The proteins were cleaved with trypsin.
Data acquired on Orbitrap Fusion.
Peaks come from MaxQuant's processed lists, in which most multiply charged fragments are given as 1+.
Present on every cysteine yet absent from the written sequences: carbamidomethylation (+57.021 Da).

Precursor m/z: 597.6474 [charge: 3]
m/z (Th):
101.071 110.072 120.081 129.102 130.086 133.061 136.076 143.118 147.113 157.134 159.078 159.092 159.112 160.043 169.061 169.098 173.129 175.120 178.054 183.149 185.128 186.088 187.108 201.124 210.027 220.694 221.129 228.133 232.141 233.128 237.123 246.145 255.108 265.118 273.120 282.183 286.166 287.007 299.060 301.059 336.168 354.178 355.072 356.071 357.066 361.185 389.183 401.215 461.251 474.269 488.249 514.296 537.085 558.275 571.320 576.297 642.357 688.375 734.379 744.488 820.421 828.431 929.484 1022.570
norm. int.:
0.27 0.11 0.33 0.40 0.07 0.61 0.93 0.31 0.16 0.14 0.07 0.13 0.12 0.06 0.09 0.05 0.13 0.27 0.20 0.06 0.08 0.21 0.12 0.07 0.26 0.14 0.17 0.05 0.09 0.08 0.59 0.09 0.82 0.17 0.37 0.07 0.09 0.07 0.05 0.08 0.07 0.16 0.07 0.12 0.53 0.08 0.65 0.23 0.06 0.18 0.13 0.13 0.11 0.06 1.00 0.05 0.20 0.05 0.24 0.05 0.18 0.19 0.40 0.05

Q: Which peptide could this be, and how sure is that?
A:
- VSLKLEDGSQYPLEGR (confidence 0.99)

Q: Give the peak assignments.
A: 101.071 [Q immonium] | 136.076 [Y immonium] | 159.112 [a2] | 169.098 [b2-H2O] | 175.120 [y1] | 187.108 [b2] | 232.141 [y2] | 255.108 [int GSQ-H2O] | 273.120 [int GSQ] | 282.183 [b3-H2O] | 286.166 [y5++] | 361.185 [y3] | 389.183 [int QYP] | 474.269 [y4] | 571.320 [y5] | 734.379 [y6] | 929.484 [b9]